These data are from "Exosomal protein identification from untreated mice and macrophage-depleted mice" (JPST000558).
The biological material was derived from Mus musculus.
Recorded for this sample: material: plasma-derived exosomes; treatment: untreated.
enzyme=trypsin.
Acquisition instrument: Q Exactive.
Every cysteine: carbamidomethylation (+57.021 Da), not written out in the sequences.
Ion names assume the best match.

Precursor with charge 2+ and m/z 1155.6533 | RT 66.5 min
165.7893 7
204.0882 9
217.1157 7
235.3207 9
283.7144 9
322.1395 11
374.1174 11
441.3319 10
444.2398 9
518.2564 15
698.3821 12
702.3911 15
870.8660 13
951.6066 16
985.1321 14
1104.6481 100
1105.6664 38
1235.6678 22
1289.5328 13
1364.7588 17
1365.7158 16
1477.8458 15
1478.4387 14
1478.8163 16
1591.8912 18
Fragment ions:
ion	m/z
y10	1104.6481
y12	1364.7588
y13	1477.8458
b3	322.1395
b5-H2O	518.2564
b7-H2O	702.3911
Proposed peptide: SAYITIALLEMSLPVTHPVVR 50%
Precursor neutral mass: 2309.292 Da